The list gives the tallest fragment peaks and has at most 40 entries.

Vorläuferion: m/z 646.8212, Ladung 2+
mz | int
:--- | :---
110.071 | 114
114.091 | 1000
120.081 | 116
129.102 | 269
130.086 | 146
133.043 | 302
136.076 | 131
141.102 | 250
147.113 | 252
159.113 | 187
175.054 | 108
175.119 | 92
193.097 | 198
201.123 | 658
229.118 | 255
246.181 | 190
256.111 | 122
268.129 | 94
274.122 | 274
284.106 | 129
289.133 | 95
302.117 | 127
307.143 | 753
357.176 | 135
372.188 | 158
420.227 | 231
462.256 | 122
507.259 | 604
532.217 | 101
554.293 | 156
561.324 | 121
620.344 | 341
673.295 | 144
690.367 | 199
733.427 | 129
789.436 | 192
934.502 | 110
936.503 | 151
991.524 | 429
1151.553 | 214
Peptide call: [+42.0106]-VC[+57.0215]GSNLLSIC[+57.0215]K [0.99]
Formula: C53H93N15O18S2 | Calculated mass: 1291.6264 Da | Precursor mass error: +1.1 ppm | From protein: Myelin proteolipid protein (PLP1, P60201) | Neutral mass: 1291.628 Da | Residues the ladder does not order: S4-N5
Marked peaks: a1 (114.091); y2 (307.143); int. LS (201.123); y4 (507.259); y9 (991.524); y5 (620.344); imm(C(cam)) (133.043); a2 (274.122); y1-H2O (129.102); y1 (147.113); y3 (420.227); y10 (1151.553); int. GSNL (372.188); y1-NH3 (130.086); b6 (673.295); b2-H2O (284.106); y6 (733.427); b2 (302.117); y8 (934.502); y2-H2O (289.133)

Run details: Species of origin: Homo sapiens. Sample details: clinical group: histologically normal; time: adult; material: spinal cord; extract: SDS-PAGE gel protein fractionation; method: gel fractionation, LTQ Orbitrap Elite; fraction: 05. For digestion, trypsin was used. Fragmentation mode: HCD.